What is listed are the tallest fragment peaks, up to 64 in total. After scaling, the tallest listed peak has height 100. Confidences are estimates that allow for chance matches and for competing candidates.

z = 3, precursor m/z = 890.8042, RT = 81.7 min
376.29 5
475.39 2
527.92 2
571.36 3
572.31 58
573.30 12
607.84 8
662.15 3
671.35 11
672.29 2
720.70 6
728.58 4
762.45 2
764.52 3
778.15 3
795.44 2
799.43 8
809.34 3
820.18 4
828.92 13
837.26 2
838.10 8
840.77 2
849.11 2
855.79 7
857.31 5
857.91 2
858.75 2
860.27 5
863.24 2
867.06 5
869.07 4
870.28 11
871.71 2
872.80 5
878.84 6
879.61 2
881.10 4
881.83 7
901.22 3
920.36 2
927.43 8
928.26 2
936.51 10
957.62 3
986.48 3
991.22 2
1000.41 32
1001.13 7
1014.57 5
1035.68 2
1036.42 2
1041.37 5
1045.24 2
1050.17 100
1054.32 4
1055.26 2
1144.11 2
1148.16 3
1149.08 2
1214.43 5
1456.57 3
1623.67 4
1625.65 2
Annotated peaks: y1 at 376.29; y3 at 572.31; y4 at 671.35; y5 at 799.43; y6 at 870.28; y7 at 957.62; y8 at 1014.57; y12 at 1456.57; b5 at 795.44; b8 at 1214.43; b11^2 at 764.52; b12^2 at 828.92; b13^2 at 857.31; b15^2 at 936.51; b16^2 at 1000.41; b17^2 at 1050.17; b19^2 at 1148.16; b7-18 at 1036.42; a6 or b15-18^2 at 927.43; y3 isotope at 573.30; y4 isotope at 672.29
Ranked matches:
* [TMT6plex]-TLTLHC[Carbamidomethyl]VC[Carbamidomethyl]PESEGSAQVPVK[TMT6plex]	0.99
Modified residues: a TMT 6/10/11-plex tag on the N-terminus, carbamidomethylation on C6, carbamidomethylation on C8 and a TMT 6/10/11-plex tag on K20
Elemental formula: C109[13C]8H194N28[15N]2O36S2
Precursor error: -0.6 ppm
Share of listed intensity explained: 66%
Taxon: Mus musculus
Order not fixed by the main ion series: T1-H5, C6-C8, P9-S11, P18-V19

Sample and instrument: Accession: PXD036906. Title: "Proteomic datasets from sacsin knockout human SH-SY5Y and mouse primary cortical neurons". The sample comes from Mus musculus. Protein digestion was performed with trypsin. Fragmentation was carried out by CID. MS2 resolution: low (0.5 m/z tolerance).